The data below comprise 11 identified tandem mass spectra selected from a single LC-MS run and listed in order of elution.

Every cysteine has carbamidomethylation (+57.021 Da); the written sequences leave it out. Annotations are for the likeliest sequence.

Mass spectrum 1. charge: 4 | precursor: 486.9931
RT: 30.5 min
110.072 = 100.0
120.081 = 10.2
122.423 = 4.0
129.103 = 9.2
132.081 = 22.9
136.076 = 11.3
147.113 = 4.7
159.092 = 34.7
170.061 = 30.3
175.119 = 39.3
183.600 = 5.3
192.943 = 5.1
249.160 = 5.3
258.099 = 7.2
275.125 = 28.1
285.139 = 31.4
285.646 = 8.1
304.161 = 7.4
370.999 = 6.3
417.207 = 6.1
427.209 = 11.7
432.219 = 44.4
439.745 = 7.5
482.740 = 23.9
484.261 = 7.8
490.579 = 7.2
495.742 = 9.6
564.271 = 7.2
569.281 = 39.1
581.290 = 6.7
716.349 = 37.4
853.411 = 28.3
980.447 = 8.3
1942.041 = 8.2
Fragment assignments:
110.072,imm. H
120.081,imm. F
136.076,imm. Y
175.119,y1
275.125,int HH
285.139,y4(2+)
304.161,y2
427.209,y6(2+)
432.219,y3
495.742,y7(2+)
564.271,y8(2+)
569.281,y4
716.349,y5
853.411,y6
Proposed peptide: QQRYLQHHHFHQER selected as M+1 (prob. 90%)
Chemical formula: C85H122N32O22 | Taxon: Homo sapiens | Precursor neutral mass: 1943.943 Da (M+1 peak)

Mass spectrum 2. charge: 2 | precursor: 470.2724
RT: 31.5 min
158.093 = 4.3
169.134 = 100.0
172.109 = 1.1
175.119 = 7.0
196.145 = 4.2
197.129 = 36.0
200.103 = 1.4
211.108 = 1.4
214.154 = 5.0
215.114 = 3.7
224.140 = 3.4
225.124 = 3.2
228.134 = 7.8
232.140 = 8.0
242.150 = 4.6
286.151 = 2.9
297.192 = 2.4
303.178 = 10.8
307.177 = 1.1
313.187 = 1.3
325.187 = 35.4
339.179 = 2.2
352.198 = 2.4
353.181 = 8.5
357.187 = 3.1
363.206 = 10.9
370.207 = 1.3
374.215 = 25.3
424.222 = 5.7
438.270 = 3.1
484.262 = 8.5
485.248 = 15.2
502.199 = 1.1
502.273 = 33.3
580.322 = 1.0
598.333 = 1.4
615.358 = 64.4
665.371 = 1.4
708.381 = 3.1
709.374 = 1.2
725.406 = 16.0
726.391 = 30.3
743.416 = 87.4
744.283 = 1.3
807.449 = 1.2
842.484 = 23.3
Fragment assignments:
158.093,y1-NH3
169.134,a2
172.109,int QA-CO
175.119,y1
197.129,b2
200.103,int QA
214.154,int QL-CO
215.114,y2-NH3
228.134,int VQ
232.140,y2
242.150,int QL
286.151,y3-NH3
297.192,a3
303.178,y3
307.177,b3-H2O
313.187,int LQA
325.187,b3
357.187,y4-NH3
370.207,int QLQ
374.215,y4
438.270,b4
485.248,y5-NH3
502.273,y5
598.333,y6-NH3
615.358,y6
726.391,y7-NH3
743.416,y7
842.484,y8
Proposed peptide: PVQLQAAGR (prob. 99%)
Chemical formula: C40H70N14O12 | Taxon: Homo sapiens | Precursor neutral mass: 938.530 Da

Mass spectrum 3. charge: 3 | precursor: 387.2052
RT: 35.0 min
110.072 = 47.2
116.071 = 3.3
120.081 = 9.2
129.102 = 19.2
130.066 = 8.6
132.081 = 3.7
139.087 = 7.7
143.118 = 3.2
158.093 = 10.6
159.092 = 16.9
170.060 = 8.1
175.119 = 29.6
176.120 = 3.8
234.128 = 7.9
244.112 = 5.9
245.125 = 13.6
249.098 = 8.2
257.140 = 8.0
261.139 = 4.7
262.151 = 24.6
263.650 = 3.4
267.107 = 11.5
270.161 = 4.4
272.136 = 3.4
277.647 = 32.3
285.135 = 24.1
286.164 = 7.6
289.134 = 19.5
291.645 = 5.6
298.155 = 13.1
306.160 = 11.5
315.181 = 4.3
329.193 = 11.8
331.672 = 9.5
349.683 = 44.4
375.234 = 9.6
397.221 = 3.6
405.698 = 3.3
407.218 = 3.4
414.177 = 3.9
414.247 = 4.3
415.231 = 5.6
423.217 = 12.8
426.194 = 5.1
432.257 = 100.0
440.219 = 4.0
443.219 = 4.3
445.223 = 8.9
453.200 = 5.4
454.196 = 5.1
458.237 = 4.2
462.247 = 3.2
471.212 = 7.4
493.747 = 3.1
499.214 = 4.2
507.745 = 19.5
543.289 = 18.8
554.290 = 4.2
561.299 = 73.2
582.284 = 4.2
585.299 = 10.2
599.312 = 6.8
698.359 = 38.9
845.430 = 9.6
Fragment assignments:
110.072,imm. H
120.081,imm. F
158.093,b2(2+)
159.092,imm. W
175.119,y1
245.125,y2-NH3
249.098,int HE-H2O
257.140,int FH-CO
262.151,y2
267.107,int HE
285.135,int FH
291.645,b4-NH3(2+)
298.155,b2-NH3
315.181,b2
349.683,y6(2+)
375.234,y3
414.177,int FHE
414.247,y4-H2O
415.231,y4-NH3
423.217,y7(2+)
432.257,y4
445.223,b3-NH3
462.247,b3
471.212,int WFH
507.745,y8-NH3(2+)
543.289,y5-H2O
561.299,y5
582.284,b4-NH3
599.312,b4
698.359,y6
845.430,y7
Proposed peptide: KWFHEGLSR (prob. 99%)
Chemical formula: C54H78N16O13 | Taxon: Homo sapiens | Precursor neutral mass: 1158.594 Da

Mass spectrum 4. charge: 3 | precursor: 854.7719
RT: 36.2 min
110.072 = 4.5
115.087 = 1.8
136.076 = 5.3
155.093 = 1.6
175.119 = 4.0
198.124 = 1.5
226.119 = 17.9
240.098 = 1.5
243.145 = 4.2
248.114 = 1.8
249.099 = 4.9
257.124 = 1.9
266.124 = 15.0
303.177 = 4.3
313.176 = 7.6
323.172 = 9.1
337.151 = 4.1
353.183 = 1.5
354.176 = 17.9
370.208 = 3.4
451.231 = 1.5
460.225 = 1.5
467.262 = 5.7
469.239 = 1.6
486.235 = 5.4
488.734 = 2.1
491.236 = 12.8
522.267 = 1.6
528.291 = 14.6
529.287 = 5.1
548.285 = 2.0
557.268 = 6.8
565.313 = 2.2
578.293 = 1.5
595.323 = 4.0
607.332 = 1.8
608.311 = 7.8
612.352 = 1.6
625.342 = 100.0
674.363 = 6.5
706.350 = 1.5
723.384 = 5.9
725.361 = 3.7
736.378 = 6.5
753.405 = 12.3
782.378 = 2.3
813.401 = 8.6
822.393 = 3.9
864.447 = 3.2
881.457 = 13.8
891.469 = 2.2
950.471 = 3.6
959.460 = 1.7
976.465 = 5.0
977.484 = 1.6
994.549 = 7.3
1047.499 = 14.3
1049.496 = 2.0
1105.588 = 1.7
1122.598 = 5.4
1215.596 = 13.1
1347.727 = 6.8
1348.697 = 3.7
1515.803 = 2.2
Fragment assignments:
110.072,imm. H
136.076,imm. Y
175.119,y1
198.124,int QP-CO
226.119,int QP
248.114,b2-H2O
249.099,b2-NH3
257.124,int QQ
266.124,b2
303.177,y2
313.176,y5(2+)
323.172,int PQP
354.176,int QPQ
370.208,int QQL
451.231,int QPQP
467.262,int PQQL
486.235,int PPQY
488.734,b8(2+)
491.236,b4
522.267,int PAPQQ
528.291,y4
548.285,int PQPPQ
595.323,int PQQLQ
608.311,b11(2+)
625.342,y5
674.363,y11(2+)
723.384,int PQQLQQ
736.378,y6-NH3
753.405,y6
813.401,b7
864.447,y7-NH3
881.457,y7
976.465,b8
994.549,y8
1047.499,b9
1105.588,y9-NH3
1122.598,y9
1215.596,b11
1347.727,y11
1515.803,y13
Proposed peptide: HQPQPPQYAPAPQQLQQPPQQR (prob. 99%)
Chemical formula: C113H172N36O33 | Taxon: Homo sapiens | Precursor neutral mass: 2561.294 Da

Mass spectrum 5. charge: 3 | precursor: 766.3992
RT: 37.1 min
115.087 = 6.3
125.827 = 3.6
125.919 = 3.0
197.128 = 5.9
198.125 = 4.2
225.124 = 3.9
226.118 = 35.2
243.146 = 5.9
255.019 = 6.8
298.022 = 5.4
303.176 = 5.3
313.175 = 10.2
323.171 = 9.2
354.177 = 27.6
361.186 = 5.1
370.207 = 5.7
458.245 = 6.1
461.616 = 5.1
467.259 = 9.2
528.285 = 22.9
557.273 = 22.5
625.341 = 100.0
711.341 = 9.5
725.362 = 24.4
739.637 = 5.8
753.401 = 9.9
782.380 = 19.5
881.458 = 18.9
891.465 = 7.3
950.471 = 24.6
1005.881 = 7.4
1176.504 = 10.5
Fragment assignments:
198.125,a2
226.118,b2
303.176,y2
313.175,y5(2+)
323.171,b3
354.177,int PQQ
370.207,int QQL
467.259,int PQQL
528.285,y4
557.273,int PPQYA
625.341,y5
711.341,b6
753.401,y6
782.380,b7
881.458,y7
950.471,b9
Proposed peptide: PQPPQYAPAPQQLQQPPQQR (prob. 99%)
Chemical formula: C102H157N31O30 | Taxon: Homo sapiens | Precursor neutral mass: 2296.176 Da

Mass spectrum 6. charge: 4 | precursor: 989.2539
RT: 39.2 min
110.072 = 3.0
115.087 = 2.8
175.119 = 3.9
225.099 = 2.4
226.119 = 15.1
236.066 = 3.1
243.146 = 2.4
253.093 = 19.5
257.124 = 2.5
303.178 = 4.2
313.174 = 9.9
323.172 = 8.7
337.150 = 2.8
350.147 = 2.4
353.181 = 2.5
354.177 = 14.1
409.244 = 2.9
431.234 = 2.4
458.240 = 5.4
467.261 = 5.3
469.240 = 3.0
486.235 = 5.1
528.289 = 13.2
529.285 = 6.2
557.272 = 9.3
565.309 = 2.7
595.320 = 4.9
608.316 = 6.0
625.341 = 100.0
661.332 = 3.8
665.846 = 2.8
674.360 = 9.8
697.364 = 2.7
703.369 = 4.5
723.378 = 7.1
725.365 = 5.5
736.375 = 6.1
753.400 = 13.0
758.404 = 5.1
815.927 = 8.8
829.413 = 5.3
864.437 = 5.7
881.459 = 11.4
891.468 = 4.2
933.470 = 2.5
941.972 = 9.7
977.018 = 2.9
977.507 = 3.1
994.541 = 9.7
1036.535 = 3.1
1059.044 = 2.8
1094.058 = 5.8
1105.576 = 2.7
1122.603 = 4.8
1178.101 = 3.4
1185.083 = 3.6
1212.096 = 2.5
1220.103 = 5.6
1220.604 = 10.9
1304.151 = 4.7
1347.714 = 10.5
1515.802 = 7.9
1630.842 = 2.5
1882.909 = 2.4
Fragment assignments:
110.072,imm. H
175.119,y1
225.099,a2
226.119,int QP
253.093,b2
257.124,int QQ
303.178,y2
313.174,y5(2+)
323.172,int PQP
350.147,b3
354.177,int QPQ
409.244,int PPTL
431.234,y3
467.261,int PLQQ
486.235,int PPQY
528.289,y4
557.272,int PPQYA
595.320,int PQQLQ
608.316,y5-NH3
625.341,y5
661.332,b6
665.846,y11-NH3(2+)
674.360,y11(2+)
723.378,int PQQLQQ
736.375,y6-NH3
753.400,y6
758.404,y13(2+)
829.413,b14(2+)
864.437,y7-NH3
881.459,y7
941.972,b16(2+)
977.507,y8-NH3
994.541,y8
1036.535,y18(2+)
1105.576,y9-NH3
1122.603,y9
1220.103,b21(2+)
1220.604,b21(2+) iso1
1304.151,b23(2+)
1347.714,y11
1515.802,y13
Proposed peptide: DHPPTLPLQQHQHQPQPPQYAPAPQQLQQPPQQR (prob. 90%)
Chemical formula: C175H265N55O51 | Taxon: Homo sapiens | Precursor neutral mass: 3952.986 Da

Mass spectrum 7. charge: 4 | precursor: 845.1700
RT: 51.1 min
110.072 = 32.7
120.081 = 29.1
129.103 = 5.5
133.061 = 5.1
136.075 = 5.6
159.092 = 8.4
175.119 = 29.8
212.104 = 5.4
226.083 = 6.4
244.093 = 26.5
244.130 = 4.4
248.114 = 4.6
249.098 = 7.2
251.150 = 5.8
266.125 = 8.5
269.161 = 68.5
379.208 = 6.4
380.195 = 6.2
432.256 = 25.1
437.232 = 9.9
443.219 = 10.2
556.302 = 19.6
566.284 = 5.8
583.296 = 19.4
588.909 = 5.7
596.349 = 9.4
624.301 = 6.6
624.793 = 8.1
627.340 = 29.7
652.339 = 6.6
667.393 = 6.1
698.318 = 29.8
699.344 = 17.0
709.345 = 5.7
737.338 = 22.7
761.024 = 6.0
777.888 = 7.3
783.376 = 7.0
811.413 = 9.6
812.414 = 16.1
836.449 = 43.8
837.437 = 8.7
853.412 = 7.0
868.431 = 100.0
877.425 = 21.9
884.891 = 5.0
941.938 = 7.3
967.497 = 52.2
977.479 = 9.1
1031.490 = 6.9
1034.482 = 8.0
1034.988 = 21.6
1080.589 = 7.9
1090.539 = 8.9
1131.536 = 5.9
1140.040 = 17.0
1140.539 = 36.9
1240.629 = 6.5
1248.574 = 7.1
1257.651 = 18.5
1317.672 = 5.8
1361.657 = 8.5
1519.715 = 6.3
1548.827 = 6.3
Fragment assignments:
110.072,imm. H
159.092,imm. W
251.150,y2-H2O
266.125,int HQ
269.161,y2
379.208,y3-H2O
380.195,y3-NH3
437.232,b3
583.296,y4
624.301,b10(2+)
698.318,y5
709.345,b12(2+)
777.888,b13(2+)
811.413,y6
812.414,y14(2+)
868.431,y7
877.425,b15(2+)
941.938,b16(2+)
967.497,y8
977.479,b17(2+)
1034.482,b18(2+)
1034.988,b18(2+) iso1
1080.589,y9
1140.040,b20-H2O(2+)
1140.539,b20-NH3(2+)
Proposed peptide: LWHQHSVTEEIGHAQEANQTLVGIDWQHL selected as M+1 (prob. 90%)
Chemical formula: C150H222N44O46 | Taxon: Homo sapiens | Precursor neutral mass: 3376.651 Da (M+1 peak)

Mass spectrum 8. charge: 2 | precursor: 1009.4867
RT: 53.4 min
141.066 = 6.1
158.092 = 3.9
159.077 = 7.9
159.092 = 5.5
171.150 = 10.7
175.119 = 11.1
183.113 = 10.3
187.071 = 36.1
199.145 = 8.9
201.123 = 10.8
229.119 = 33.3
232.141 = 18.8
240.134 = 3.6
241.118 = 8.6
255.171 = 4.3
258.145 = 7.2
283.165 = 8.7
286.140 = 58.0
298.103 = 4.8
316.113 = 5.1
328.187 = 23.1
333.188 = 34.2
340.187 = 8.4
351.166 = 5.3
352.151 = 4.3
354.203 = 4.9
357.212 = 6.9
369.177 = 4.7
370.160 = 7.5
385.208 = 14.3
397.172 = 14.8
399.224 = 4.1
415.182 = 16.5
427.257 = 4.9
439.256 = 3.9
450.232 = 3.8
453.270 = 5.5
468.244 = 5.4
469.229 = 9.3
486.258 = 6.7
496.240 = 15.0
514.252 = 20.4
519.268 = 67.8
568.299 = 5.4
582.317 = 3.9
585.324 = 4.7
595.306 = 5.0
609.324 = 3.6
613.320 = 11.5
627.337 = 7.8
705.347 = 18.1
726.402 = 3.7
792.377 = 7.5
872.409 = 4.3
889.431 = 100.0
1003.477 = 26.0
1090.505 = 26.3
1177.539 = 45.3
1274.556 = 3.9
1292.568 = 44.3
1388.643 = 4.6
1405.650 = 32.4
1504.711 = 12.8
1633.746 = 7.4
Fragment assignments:
158.092,y1-NH3
159.077,a2
159.092,imm. W
171.150,int VV-CO
175.119,y1
187.071,b2
199.145,int VV
201.123,int EV-CO
229.119,int EV
232.141,y2
258.145,a3
286.140,b3
328.187,int EVV
333.188,y3
357.212,a4
385.208,b4
427.257,int VVEV
486.258,a5
496.240,b5-H2O
514.252,b5
519.268,y4
585.324,a6
595.306,b6-H2O
613.320,b6
705.347,y5
726.402,b7
792.377,y6
872.409,y7-NH3
889.431,y7
1003.477,y8
1090.505,y9
1177.539,y10
1274.556,y11-H2O
1292.568,y11
1405.650,y12
1504.711,y13
Proposed peptide: GEVVEVLDSSNPSWWTGR (prob. 99%)
Chemical formula: C89H132N24O30 | Taxon: Homo sapiens | Precursor neutral mass: 2016.959 Da

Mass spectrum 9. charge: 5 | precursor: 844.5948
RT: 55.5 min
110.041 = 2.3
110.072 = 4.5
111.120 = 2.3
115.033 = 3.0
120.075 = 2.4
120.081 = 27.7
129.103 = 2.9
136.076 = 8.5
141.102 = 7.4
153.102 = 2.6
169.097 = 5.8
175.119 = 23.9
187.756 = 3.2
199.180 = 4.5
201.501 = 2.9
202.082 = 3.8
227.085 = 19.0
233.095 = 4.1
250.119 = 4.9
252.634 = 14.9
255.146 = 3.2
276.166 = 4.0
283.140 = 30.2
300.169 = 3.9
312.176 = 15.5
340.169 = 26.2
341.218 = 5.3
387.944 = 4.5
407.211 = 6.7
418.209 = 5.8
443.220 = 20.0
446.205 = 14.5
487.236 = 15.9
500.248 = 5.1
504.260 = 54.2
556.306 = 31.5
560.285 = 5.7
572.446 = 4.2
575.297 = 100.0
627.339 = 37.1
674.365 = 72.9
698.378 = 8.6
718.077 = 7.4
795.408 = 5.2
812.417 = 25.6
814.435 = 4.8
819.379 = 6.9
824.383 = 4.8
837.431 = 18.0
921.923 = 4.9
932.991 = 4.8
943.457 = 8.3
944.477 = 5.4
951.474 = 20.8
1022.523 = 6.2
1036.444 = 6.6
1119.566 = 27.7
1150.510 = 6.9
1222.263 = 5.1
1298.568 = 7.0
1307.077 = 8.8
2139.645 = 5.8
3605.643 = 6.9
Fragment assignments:
110.072,imm. H
120.081,imm. F
129.103,a1
175.119,y1
202.082,int GGS
312.176,y2
443.220,y3
556.306,y4
627.339,y5
698.378,y6
812.417,y7
943.457,y8
1298.568,y25-NH3(2+)
1307.077,y25(2+)
Proposed peptide: [Carbamyl]-LQHHHFHQERRGGSLDINDGHCGTGLGSEMNAALMHR (prob. 90%)
Chemical formula: C173H268N64O55S3 | Taxon: Homo sapiens | Precursor neutral mass: 4217.938 Da

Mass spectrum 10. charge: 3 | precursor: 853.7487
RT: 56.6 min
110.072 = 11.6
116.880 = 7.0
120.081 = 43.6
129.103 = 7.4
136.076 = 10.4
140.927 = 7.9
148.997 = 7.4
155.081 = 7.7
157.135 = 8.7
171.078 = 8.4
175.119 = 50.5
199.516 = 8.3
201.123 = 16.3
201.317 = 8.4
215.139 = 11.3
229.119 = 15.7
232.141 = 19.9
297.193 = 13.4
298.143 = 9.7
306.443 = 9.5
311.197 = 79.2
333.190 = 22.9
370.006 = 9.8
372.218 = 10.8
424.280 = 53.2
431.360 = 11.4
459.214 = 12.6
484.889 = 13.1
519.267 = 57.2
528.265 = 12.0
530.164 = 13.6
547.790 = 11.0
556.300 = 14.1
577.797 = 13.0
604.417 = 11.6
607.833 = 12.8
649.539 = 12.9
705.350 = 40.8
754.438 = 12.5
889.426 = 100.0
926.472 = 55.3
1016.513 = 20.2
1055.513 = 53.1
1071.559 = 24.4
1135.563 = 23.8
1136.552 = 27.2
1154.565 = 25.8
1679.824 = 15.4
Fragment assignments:
110.072,imm. H
120.081,imm. F
175.119,y1
201.123,int EV-CO
229.119,int EV
232.141,y2
333.190,y3
519.267,y4
528.265,b10(2+)
577.797,b11(2+)
705.350,y5
889.426,y7
926.472,b9
1055.513,b10
Proposed peptide: LGFHSGEVVEVLDSSNPSWWTGR (prob. 90%)
Chemical formula: C115H167N31O36 | Taxon: Homo sapiens | Precursor neutral mass: 2558.224 Da

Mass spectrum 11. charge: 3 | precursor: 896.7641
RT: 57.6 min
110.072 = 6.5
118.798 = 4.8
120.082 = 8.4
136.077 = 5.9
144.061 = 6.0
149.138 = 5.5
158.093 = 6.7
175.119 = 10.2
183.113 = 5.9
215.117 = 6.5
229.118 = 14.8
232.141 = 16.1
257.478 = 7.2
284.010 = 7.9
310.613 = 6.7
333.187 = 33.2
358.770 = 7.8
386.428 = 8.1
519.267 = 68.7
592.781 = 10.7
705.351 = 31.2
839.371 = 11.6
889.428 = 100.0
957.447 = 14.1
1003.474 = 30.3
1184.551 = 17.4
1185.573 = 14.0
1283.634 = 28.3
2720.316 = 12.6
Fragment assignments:
110.072,imm. H
120.082,imm. F
158.093,y1-NH3
175.119,y1
215.117,y2-NH3
229.118,int EV
232.141,y2
333.187,y3
519.267,y4
592.781,b11(2+)
705.351,y5
839.371,b8-H2O
889.428,y7
1003.474,y8
1184.551,b11
1283.634,b12
Proposed peptide: ELGFHSGEVVEVLDSSNPSWWTGR (prob. 90%)
Chemical formula: C120H174N32O39 | Taxon: Homo sapiens | Precursor neutral mass: 2687.270 Da

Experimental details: Sample organism: Homo sapiens. The peptide ions were fragmented by HCD.